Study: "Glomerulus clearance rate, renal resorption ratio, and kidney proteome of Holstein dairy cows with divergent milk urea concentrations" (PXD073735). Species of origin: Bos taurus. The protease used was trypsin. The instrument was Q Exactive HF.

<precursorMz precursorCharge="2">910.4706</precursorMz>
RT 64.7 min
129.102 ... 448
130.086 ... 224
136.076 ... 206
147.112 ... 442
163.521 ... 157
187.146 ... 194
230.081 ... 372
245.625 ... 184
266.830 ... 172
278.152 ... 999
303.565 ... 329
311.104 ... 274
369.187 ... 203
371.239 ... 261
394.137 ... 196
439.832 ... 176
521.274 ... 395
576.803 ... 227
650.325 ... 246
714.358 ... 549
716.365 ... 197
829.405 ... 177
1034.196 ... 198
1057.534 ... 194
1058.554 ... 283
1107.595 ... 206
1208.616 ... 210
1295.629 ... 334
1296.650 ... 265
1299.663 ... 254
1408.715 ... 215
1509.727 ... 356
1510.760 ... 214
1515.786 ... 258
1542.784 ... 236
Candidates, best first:
  TIRPMDIETIEGSVMK, 90%
PTMs: none
Chemical formula: C77H134N20O26S2
Monoisotopic mass: 1818.9220 Da
Matched intensity: 45%
Taxon: Bos taurus
Residues the ladder does not order: T1-R3, P4-D6, I7-T9, I10-E11, G12-V14
Fragment ions:
147.112  y1
278.152  y2
521.274  y5
371.239  b3
714.358  b6
1057.534  b9
1299.663  b11
1542.784  b14
129.102  y1-H2O
130.086  y1-NH3
576.803  b10-H2O^2
187.146  a2